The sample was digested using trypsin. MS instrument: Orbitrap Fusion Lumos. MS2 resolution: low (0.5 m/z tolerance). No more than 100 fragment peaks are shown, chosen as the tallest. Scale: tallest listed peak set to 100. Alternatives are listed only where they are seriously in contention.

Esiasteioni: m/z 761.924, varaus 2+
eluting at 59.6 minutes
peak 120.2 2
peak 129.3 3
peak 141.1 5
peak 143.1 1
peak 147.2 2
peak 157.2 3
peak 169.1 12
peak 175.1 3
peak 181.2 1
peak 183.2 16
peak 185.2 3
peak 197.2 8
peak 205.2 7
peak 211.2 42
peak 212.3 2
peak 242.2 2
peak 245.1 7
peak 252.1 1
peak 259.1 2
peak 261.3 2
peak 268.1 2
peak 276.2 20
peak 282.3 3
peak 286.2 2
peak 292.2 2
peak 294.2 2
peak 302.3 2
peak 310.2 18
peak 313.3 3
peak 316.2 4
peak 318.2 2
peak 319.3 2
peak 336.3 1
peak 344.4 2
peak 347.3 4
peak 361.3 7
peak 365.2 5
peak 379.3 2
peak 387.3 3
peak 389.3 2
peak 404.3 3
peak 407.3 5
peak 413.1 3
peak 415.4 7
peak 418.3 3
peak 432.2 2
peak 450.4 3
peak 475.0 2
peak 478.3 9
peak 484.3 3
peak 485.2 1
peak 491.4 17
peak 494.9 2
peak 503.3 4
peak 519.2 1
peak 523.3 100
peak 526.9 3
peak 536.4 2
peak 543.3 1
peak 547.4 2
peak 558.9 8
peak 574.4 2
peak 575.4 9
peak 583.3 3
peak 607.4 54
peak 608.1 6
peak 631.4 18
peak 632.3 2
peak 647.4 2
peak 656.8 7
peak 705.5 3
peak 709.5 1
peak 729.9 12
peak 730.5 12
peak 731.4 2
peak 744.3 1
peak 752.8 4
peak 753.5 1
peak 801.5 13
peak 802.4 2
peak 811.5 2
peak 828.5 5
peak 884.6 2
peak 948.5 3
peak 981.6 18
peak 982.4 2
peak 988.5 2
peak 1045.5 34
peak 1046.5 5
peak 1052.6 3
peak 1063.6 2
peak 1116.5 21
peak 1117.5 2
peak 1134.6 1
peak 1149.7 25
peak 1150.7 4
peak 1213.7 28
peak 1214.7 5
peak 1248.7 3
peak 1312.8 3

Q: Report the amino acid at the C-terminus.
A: The residue is arginine (R).

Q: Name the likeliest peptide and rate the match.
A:
1. LPVPAPM[+15.9949]AVGAVQTR | confident, 99%

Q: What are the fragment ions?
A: y1+ at 175.1 | y2+ at 276.2 | y3+ at 404.3 | y4+ at 503.3 | y5+ at 574.4 | y6+ at 631.4 | y7+ at 730.5 | y8+ at 801.5 | y9+ at 948.5 | y9++ at 475.0 | y10+ at 1045.5 | y10++ at 523.3 | y11+ at 1116.5 | y11++ at 558.9 | y12+ at 1213.7 | y12++ at 607.4 | y13+ at 1312.8 | b2+ at 211.2 | b3+ at 310.2 | b4+ at 407.3 | b5+ at 478.3 | b6+ at 575.4 | y1-H2O+ at 157.2 | y2-NH3+ at 259.1 | y3-NH3+ at 387.3 | b3-H2O+ at 292.2 | a2+ at 183.2 | a3+ at 282.3 | a5+ at 450.4 | a6+ at 547.4 | y6+ iso1 at 632.3 | y7+ iso1 at 731.4 | y8+ iso1 at 802.4 | y10+ iso1 at 1046.5 | y11+ iso1 at 1117.5 | y12+ iso1 at 1214.7

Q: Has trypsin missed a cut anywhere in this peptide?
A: No site was missed.

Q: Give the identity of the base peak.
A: The ion y10++ accounts for m/z 523.3: the last 10 residues (PMAVGAVQTR), charge 2+.

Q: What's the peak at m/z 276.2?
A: m/z 276.2 represents y2+, namely the last 2 residues (TR), charge 1+.